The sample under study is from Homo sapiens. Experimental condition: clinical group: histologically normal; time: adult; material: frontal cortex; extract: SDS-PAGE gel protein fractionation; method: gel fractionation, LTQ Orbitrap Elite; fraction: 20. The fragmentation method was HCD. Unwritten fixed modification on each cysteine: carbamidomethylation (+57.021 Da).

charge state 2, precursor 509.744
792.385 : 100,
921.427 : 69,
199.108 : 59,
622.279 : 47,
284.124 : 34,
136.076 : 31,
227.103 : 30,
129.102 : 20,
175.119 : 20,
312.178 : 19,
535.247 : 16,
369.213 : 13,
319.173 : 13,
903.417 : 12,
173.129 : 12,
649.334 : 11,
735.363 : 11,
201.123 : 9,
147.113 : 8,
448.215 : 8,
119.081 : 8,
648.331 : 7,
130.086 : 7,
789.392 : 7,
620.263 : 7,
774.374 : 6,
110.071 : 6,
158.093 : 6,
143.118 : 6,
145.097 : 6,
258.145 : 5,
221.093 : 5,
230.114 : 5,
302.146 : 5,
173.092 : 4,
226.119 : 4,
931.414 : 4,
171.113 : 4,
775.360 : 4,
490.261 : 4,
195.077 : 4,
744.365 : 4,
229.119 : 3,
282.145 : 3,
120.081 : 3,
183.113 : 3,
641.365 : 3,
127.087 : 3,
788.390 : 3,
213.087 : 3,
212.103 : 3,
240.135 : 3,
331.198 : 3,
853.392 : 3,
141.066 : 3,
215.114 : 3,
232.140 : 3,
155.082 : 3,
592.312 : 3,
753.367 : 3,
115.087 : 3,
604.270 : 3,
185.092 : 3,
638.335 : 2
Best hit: PEGLSSESGR
Reliability: confident, 99%
Lower-ranked matches: n/a
Monoisotopic mass: 1017.4727 Da
Explained intensity: 68%
Taxon: Homo sapiens
Ions assigned: 143.118 int(GL-CO), 158.093 y1-NH3, 171.113 int(GL), 173.129 int(LS-CO), 175.119 y1, 183.113 int(LS-H2O), 199.108 a2, 201.123 int(LS), 215.114 y2-NH3, 227.103 b2, 232.140 y2, 240.135 int(GLS-H2O), 258.145 int(GLS), 284.124 b3, 302.146 y3-NH3, 319.173 y3, 448.215 y4, 535.247 y5, 604.270 y6-H2O, 622.279 y6, 735.363 y7, 774.374 y8-H2O, 775.360 y8-NH3, 792.385 y8, 903.417 y9-H2O, 921.427 y9